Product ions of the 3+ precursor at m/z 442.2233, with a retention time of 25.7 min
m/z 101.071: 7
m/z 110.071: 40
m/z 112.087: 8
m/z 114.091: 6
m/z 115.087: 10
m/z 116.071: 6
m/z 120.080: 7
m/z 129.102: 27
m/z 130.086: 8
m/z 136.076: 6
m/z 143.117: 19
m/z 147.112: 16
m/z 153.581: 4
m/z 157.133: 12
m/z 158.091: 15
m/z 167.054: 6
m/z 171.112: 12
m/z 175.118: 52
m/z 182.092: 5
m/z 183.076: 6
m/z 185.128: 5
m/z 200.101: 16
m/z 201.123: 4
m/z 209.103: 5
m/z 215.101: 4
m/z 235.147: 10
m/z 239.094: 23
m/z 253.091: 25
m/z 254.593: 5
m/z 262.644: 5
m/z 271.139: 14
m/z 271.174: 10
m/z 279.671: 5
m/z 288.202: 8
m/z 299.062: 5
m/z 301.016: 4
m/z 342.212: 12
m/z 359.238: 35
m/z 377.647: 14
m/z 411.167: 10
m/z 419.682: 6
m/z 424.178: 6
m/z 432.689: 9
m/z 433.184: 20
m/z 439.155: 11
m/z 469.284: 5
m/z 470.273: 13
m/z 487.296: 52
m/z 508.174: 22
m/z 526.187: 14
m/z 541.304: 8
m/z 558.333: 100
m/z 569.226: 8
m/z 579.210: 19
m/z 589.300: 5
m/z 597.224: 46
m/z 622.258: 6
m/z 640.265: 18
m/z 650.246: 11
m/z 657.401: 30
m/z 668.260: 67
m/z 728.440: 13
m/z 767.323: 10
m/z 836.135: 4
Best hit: HDGESAAVAQAIR
Assignment confidence: almost certain
Elemental formula: C54H89N19O20 | Calculated mass: 1323.6531 Da | Error: -3.8 ppm | Backbone bonds with an ion: 10 of 12 | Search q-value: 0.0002 | From protein: Glycine--tRNA ligase beta subunit (glyS, A0A0K2GG37) | Residues: 454-466 | Order not fixed by the main ion series: H1-D2, G3-E4
Peak assignments: 558.333: y5, 668.260: b7, 175.118: y1, 487.296: y4, 597.224: b6, 110.071: immonium H, 359.238: y3, 657.401: y6, 253.091: b2, 508.174: b5-H2O, 579.210: b6-H2O, 143.117: int AV-CO, 640.265: a7, 200.101: int AQ, 158.091: y1-NH3, 271.139: int AQA, 526.187: b5, 728.440: y7, 470.273: y4-NH3, 342.212: y3-NH3, 157.133: int AI-CO, 171.112: int AV, 650.246: b7-H2O, 439.155: b4, 767.323: b8, 271.174: y2-NH3, 112.087: immonium R-NH3, 541.304: y5-NH3, 288.202: y2, 569.226: a6, 101.071: immonium Q, 419.682: b9++, 185.128: int AI, 469.284: y4-H2O, 279.671: y5++, 254.593: b5-H2O++

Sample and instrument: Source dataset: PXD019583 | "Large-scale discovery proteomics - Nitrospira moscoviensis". The biological source of the sample is Nitrospira moscoviensis. Recorded for this sample: run type: fraction series; strain: M-1; genome: NZ_CP011801.1; material: cells; medium: NOB mineral salts medium with nitrite; setting: membrane bioreactor, steady state; extract: soluble protein fraction, high pH reversed-phase fractionated; fraction: high pH fraction 2. The digest was prepared with trypsin. The measurements were made on Q Exactive.